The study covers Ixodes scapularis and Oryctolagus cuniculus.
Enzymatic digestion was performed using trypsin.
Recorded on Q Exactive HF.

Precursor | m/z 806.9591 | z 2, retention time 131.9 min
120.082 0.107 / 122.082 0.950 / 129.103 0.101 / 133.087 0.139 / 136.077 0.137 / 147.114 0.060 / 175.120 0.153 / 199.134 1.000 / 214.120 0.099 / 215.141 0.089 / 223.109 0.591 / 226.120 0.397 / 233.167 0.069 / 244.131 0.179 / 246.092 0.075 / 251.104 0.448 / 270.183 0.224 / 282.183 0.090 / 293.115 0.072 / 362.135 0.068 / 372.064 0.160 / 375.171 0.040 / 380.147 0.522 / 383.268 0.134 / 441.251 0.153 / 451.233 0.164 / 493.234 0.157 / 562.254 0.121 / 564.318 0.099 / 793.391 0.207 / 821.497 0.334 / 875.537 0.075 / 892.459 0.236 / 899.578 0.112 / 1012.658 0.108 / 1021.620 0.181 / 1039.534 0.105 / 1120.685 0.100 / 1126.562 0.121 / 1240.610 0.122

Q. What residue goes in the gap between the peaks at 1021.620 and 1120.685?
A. The peaks are 99.065 apart, matching valine (V) with residue mass 99.068.

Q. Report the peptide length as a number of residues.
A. Length: 14 residues.

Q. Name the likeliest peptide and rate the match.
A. SYEIVSLPALVFFK
Probability correct: 99%

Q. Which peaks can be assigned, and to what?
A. imm F 120.082, y1-H2O 129.103, imm Y 136.077, y1 147.114, a2 223.109, b2 251.104, LPA internal 282.183, b3-H2O 362.135, b3 380.147, y3 441.251, b4 493.234, y7 821.497, y9 1021.620, y10 1120.685

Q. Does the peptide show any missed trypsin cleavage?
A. Zero.

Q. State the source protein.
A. Putative thioredoxin/protein disulfide isomerase (A0A4D5RHV6, Ixodes scapularis), residues 951 to 964 (shared; other genes: 1).